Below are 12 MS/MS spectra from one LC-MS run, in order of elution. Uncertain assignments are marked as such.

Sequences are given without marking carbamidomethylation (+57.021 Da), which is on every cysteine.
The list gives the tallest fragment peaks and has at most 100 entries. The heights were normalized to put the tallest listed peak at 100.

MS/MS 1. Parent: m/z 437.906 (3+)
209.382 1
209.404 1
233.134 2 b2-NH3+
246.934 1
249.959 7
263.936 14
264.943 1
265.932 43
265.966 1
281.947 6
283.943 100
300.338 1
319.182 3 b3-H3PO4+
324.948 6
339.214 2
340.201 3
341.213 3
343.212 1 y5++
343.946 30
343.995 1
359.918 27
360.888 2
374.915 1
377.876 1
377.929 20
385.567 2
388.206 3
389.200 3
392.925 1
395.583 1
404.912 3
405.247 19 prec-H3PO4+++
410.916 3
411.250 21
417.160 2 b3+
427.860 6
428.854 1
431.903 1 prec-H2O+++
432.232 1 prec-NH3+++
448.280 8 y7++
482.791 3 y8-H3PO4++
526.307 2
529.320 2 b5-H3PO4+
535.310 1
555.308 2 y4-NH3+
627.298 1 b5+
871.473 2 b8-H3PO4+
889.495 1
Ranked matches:
1. SR[Label:13C(6)]S[Phospho]PLLNDR[Label:13C(6)]R[Label:13C(6)] (45%)
Neutral mass: 1310.696 Da

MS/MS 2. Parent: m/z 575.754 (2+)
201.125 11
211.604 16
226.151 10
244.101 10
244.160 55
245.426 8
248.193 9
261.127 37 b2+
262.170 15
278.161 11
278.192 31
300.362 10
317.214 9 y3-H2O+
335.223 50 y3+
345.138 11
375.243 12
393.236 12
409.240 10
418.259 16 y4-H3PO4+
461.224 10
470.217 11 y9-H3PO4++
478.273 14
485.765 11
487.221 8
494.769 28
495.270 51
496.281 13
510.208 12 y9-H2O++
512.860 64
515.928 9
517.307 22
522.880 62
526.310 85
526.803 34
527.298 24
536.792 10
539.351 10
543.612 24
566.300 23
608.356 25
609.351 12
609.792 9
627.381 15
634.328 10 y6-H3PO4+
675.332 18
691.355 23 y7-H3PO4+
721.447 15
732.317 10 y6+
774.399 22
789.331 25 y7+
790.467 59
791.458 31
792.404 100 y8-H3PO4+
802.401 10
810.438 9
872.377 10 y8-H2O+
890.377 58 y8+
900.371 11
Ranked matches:
1. LM[Oxidation]TGSET[Phospho]PSK[Label:2H(4)] (85%)
2. LM[Oxidation]TGS[Phospho]ETPSK[Label:2H(4)] (10%)
Too few site-determining ions to place the modification firmly.
Cleavages seen: 4 of 9 | Protein's organism: Homo sapiens | Neutral mass: 1149.493 Da | Order not shown by the fragments: L1-M2, S5-T7, P8-K10

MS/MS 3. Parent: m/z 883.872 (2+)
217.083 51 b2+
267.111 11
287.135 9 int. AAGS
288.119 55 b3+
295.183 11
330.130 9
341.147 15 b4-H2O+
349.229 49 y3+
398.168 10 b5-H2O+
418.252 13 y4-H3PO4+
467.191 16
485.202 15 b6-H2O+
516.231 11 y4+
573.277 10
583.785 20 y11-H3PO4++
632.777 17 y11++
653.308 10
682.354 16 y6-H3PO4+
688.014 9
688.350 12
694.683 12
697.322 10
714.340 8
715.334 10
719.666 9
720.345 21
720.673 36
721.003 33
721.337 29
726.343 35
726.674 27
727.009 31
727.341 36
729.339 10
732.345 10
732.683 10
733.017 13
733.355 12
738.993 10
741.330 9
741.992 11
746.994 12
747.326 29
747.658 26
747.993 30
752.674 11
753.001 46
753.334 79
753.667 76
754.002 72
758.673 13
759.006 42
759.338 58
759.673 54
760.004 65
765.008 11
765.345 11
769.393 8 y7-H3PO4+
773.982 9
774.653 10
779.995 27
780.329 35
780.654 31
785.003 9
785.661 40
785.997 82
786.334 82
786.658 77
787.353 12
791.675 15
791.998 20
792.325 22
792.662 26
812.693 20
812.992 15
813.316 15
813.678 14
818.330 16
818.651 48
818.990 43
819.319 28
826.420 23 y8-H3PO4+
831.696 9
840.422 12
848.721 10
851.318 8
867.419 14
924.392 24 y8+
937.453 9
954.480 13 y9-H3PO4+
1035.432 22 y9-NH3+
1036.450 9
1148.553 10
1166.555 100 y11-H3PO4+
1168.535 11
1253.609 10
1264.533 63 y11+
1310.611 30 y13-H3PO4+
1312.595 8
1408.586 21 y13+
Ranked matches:
1. SEAAGSPDQGSTYS[Phospho]PAR[Label:13C(6)] (99%)
Cleavages seen: 7 of 16 | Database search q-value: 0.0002 | Protein's organism: Homo sapiens | Neutral mass: 1765.729 Da | Order not shown by the fragments: S1-E2, G5-S6, P7-Q9, G10-Y13, P15-R17

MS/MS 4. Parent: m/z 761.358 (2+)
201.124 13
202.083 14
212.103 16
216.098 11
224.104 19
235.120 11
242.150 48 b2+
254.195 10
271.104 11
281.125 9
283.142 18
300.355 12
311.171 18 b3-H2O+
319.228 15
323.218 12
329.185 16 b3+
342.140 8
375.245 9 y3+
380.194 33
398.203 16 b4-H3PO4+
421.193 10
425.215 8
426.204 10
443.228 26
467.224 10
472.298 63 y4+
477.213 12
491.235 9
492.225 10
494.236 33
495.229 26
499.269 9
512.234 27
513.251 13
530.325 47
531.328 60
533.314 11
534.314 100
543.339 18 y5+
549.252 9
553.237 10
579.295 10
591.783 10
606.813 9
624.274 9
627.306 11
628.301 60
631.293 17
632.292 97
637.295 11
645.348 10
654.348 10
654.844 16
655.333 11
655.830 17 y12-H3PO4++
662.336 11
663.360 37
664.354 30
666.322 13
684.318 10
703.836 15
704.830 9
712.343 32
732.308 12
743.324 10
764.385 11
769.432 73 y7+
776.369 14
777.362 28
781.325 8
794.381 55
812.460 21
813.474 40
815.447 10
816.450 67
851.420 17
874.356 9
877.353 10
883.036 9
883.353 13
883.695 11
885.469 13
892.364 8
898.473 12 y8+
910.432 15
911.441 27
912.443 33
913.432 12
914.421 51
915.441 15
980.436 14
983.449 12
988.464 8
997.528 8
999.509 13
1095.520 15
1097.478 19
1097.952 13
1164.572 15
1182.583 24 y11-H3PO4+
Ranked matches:
1. LQSS[Phospho]QEPEAPPPR[Label:13C(6)] (75%)
2. LQS[Phospho]SQEPEAPPPR[Label:13C(6)] (25%)
Too few site-determining ions to place the modification firmly.
Protein's organism: Homo sapiens | Neutral mass: 1520.701 Da

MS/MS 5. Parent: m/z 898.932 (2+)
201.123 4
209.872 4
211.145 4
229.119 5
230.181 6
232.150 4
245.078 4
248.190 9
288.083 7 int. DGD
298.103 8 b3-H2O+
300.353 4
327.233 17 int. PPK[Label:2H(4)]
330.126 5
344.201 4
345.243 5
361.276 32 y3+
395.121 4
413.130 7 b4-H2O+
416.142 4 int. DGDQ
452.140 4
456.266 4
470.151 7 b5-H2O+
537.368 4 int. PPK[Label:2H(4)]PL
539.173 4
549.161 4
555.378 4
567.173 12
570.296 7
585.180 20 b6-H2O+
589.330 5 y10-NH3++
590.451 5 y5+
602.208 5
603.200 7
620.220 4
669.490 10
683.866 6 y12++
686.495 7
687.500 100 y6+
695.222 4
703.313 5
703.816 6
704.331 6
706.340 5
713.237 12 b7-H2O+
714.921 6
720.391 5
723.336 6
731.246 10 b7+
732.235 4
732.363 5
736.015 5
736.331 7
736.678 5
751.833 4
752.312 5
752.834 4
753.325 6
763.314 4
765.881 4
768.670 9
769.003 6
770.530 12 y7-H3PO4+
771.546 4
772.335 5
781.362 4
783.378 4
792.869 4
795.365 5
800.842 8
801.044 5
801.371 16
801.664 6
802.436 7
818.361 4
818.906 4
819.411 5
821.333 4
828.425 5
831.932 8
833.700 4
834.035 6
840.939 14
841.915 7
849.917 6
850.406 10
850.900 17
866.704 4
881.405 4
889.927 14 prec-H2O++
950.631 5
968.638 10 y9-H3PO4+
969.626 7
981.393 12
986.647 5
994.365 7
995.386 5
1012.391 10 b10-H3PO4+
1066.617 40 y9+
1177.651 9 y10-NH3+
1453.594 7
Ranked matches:
1. EGEDGDQPTT[Phospho]PPK[Label:2H(4)]PLK[Label:2H(4)] (90%)
Cleavages seen: 5 of 15 | Protein's organism: Homo sapiens | Neutral mass: 1795.849 Da | Order not shown by the fragments: E1-D4, G5-Q7, P8-T10, P12-K13, P14-K16

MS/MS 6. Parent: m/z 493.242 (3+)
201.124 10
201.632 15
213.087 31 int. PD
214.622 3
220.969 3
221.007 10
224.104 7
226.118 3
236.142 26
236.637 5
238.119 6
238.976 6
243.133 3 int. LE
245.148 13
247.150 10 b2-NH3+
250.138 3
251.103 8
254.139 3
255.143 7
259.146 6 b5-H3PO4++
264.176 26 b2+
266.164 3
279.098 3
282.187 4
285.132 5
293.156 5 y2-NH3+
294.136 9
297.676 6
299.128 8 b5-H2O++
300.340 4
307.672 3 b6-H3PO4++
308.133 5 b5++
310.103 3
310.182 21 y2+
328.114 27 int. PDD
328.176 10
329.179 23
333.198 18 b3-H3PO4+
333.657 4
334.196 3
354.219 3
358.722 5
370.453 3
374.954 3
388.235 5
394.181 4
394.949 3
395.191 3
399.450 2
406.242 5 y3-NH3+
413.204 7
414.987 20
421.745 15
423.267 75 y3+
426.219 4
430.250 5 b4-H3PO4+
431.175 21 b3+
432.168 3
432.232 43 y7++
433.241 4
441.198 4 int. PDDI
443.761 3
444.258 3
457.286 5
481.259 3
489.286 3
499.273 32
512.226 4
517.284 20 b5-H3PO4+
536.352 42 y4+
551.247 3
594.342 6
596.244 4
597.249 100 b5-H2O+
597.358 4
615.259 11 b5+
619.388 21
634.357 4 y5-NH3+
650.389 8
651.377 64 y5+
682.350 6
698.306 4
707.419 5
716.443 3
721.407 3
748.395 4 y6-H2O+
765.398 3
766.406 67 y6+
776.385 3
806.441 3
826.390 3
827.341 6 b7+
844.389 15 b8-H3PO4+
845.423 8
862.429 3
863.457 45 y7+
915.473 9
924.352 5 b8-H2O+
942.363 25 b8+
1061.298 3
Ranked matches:
1. TR[Label:13C(6)]S[Phospho]PSPDDILER[Label:13C(6)] (99%)
Cleavages seen: 8 of 11 | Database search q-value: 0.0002 | Protein's organism: Homo sapiens | Neutral mass: 1476.704 Da | Order not shown by the fragments: T1-R2, P4-S5, E11-R12

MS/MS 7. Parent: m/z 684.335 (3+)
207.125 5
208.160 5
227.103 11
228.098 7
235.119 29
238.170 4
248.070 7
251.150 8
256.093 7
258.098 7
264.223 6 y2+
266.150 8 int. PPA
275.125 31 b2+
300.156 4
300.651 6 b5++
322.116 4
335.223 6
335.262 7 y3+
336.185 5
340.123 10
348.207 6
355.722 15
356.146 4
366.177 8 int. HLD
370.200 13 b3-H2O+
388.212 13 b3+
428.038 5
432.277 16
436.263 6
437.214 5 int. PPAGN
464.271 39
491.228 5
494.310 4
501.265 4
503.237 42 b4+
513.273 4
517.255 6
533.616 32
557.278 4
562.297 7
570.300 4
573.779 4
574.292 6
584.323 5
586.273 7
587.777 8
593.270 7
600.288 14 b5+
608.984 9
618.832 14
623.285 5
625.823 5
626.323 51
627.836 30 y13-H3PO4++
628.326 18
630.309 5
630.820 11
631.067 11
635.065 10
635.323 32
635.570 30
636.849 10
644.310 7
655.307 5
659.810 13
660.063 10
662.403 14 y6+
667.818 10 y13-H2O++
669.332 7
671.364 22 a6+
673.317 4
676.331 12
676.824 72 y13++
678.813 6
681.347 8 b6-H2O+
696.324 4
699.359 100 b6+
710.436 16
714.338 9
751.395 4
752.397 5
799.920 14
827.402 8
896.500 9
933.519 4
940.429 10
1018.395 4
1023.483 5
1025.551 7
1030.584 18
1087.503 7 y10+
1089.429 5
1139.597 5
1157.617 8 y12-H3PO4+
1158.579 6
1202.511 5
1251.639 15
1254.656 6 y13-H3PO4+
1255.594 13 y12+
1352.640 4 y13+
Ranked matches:
1. HHLDPVPPAGNSS[Phospho]PTEALK[Label:2H(4)] (75%)
2. HHLDPVPPAGNS[Phospho]SPTEALK[Label:2H(4)] (20%)
Too few site-determining ions to place the modification firmly.
Protein's organism: Homo sapiens | Neutral mass: 2049.983 Da

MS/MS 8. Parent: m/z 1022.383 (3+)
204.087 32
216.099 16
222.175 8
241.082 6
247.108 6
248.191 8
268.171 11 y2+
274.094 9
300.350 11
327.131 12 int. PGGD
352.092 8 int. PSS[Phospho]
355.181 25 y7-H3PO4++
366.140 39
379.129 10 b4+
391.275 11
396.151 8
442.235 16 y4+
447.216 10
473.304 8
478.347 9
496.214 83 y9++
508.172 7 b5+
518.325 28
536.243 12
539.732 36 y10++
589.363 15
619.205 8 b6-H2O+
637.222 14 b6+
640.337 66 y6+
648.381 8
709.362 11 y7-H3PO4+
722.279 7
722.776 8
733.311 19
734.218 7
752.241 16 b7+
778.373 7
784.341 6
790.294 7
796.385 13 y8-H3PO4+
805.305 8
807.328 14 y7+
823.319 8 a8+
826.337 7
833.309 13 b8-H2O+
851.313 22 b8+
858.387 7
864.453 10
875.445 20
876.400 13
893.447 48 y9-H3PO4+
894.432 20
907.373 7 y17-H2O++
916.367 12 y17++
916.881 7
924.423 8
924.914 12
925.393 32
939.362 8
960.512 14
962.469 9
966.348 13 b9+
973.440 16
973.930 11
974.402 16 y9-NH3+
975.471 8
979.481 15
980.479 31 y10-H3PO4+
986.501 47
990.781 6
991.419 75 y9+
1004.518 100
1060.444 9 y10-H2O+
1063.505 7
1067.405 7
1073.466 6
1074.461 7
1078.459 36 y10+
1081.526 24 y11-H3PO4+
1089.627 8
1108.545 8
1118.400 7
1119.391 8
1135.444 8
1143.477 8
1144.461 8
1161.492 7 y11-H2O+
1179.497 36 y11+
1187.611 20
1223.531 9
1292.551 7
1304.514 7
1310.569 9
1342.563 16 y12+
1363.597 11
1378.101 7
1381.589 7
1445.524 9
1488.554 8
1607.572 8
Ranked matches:
1. SGSM[Oxidation]EEDVDTS[Phospho]PGGDYYTSPSS[Phospho]PTSSSR[Label:13C(6)] (85%)
2. SGSM[Oxidation]EEDVDTSPGGDY[Phospho]YTSPSS[Phospho]PTSSSR[Label:13C(6)] (5%)
3. SGSM[Oxidation]EEDVDT[Phospho]SPGGDYYTSPSS[Phospho]PTSSSR[Label:13C(6)] (5%)
Too few site-determining ions to place the modification firmly.
Cleavages seen: 15 of 27 | Protein's organism: Homo sapiens | Neutral mass: 3064.127 Da | Order not shown by the fragments: S1-M4, T10-S11, P12-Y16, P20-S21, P23-T24, S27-R28

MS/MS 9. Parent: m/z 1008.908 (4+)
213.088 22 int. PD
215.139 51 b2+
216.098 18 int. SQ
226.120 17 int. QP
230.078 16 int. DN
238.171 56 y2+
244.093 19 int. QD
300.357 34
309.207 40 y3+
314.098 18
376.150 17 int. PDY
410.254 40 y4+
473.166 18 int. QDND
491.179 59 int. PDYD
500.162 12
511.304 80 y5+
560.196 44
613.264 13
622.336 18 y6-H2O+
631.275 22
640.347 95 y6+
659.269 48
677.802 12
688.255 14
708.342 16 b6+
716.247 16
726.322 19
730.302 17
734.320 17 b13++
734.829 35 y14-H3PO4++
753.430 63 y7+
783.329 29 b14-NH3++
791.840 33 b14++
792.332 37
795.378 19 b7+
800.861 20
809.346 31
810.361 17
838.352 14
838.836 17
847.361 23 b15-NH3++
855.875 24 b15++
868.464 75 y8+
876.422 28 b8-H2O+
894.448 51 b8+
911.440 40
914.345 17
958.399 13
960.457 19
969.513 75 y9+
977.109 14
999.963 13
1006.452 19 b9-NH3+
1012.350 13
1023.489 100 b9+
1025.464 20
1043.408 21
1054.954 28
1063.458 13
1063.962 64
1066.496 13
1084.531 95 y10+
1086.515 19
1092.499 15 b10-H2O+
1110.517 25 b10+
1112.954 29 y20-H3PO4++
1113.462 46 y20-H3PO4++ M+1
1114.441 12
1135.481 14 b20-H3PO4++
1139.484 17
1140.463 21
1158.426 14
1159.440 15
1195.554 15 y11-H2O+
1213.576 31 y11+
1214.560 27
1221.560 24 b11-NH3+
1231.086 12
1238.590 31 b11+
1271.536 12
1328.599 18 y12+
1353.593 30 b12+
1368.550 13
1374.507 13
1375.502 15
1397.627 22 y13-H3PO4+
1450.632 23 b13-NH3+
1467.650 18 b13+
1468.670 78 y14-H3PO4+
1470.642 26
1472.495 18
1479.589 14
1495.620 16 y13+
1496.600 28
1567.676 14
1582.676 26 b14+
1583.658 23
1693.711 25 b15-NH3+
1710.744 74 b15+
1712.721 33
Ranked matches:
1. TINNQHSVESQDNDQPDYDS[Phospho]VAS[Phospho]DEDTDLETTASK[Label:2H(4)] (75%)
2. TINNQHSVESQDNDQPDY[Phospho]DSVAS[Phospho]DEDTDLETTASK[Label:2H(4)] (20%)
Too few site-determining ions to place the modification firmly.
Protein's organism: Homo sapiens | Neutral mass: 4031.603 Da

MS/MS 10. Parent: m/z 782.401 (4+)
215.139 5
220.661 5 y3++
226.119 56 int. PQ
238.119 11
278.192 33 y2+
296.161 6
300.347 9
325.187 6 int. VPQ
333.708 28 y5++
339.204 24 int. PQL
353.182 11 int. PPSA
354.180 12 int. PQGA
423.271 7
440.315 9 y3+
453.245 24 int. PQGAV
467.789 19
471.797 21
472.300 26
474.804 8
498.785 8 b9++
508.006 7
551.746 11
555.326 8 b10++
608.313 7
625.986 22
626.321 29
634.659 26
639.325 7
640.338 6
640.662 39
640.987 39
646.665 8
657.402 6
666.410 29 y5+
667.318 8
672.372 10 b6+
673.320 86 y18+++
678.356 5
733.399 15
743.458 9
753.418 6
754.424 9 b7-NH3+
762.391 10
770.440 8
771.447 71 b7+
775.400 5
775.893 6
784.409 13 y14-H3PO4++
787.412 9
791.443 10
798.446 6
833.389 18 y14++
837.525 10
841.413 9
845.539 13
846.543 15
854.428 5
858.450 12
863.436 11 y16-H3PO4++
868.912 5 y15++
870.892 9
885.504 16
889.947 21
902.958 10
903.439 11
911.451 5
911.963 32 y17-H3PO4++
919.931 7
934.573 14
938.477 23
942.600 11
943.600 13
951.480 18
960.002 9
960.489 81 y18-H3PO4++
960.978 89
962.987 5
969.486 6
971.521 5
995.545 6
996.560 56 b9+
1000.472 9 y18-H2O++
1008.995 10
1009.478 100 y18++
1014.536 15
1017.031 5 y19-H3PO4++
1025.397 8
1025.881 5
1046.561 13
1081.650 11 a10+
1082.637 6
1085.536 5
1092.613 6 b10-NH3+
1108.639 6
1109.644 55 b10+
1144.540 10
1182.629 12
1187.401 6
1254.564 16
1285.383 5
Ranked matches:
1. K[Label:2H(4)]WPQGAVPQLPPSAPATS[Phospho]EMTTTPER[Label:13C(6)]PR[Label:13C(6)] (30%)
2. K[Label:2H(4)]WPQGAVPQLPPSAPATSEMTTT[Phospho]PER[Label:13C(6)]PR[Label:13C(6)] (25%)
3. K[Label:2H(4)]WPQGAVPQLPPSAPAT[Phospho]SEMTTTPER[Label:13C(6)]PR[Label:13C(6)] (20%)
4. K[Label:2H(4)]WPQGAVPQLPPSAPATSEMT[Phospho]TTPER[Label:13C(6)]PR[Label:13C(6)] (10%)
Too few site-determining ions to place the modification firmly.
Neutral mass: 3125.575 Da

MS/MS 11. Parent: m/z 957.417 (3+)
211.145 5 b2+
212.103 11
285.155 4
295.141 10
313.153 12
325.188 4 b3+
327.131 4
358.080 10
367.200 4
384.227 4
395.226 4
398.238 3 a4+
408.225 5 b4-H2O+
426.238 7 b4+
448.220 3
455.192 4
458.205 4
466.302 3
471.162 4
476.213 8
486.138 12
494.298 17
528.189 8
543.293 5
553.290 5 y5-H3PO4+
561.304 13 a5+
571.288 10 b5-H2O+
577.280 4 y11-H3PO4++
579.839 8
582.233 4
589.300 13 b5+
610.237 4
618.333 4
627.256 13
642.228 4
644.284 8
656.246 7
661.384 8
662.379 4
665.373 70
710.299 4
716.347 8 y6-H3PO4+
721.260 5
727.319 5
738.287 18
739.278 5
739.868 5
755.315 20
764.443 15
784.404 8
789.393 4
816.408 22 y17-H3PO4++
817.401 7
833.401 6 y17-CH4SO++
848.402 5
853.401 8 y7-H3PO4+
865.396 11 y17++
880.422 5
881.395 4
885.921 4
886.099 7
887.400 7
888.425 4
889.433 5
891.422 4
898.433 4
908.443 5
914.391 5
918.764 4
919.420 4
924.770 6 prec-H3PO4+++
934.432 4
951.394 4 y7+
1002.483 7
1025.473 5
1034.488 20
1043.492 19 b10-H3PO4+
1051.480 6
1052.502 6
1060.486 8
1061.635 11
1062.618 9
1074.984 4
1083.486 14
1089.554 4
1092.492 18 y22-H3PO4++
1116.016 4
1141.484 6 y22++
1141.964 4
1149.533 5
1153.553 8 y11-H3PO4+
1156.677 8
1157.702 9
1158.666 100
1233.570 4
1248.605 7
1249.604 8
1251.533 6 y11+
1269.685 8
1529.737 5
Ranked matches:
1. LPNTYPNSSS[Phospho]PGPGGLGGSVHYAT[Phospho]M[Oxidation]AR[Label:13C(6)] (65%)
2. LPNTYPNSS[Phospho]SPGPGGLGGSVHYAT[Phospho]M[Oxidation]AR[Label:13C(6)] (10%)
3. LPNTYPNS[Phospho]SSPGPGGLGGSVHYAT[Phospho]M[Oxidation]AR[Label:13C(6)] (10%)
Too few site-determining ions to place the modification firmly.
Protein's organism: Homo sapiens | Neutral mass: 2869.229 Da

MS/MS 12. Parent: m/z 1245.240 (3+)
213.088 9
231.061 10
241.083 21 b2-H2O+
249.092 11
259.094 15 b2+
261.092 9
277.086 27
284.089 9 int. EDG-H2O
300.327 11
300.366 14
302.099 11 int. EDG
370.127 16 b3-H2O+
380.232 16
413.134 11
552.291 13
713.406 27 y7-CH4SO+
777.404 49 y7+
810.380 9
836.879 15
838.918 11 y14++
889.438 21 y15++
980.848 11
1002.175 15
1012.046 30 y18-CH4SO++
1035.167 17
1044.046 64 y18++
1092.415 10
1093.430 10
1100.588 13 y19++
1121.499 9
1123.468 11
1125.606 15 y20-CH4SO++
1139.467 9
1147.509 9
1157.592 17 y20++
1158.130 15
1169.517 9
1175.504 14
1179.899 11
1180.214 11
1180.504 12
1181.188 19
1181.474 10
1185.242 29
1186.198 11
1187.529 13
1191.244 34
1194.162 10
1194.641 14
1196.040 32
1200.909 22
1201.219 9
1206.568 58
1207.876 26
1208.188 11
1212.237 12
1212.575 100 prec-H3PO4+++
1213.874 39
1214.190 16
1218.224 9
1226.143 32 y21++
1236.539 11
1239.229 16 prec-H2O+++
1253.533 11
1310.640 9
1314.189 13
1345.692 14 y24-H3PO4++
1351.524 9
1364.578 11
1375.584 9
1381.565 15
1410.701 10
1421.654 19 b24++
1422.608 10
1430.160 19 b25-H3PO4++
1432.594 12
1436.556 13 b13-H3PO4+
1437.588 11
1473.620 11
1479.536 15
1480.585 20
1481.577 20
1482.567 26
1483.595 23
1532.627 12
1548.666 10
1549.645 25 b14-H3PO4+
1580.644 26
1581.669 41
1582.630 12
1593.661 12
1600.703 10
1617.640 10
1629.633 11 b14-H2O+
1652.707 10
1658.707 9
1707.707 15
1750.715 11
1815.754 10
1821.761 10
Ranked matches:
1. EEEEDGQEGS[Phospho]IHNLPLVTSQR[Label:13C(6)]PFYDGPM[Oxidation]PTPR[Label:13C(6)] (90%)
Cleavages seen: 9 of 31 | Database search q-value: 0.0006 | Protein's organism: Homo sapiens | Neutral mass: 3732.698 Da | Order not shown by the fragments: E3-I11, P15-V17, S19-Y24, G26-R32

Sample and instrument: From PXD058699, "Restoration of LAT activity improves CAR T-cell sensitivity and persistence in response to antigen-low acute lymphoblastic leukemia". Species sampled: Homo sapiens. The study asks why CD22BBz CAR T-cells respond poorly to antigen-low leukemia, using SILAC phosphoproteomics. CD22BBz CAR Jurkat cells were co-incubated for 15 minutes with NALM6 cells expressing wild-type or low CD22. Heavy and light CAR-Jurkat cells were mixed per replicate, with label-flip in two of four replicates. The sample: strain: Jurkat (CD22BBz CAR clone) co-incubated with NALM6; material: cells; time: 15 min co-incubation; extract: phosphopeptides (TiO2 and Fe-NTA enrichment); fraction: high pH fraction 6. Digestion: trypsin. Mass spectrometer Q Exactive HF-X, fragmentation HCD.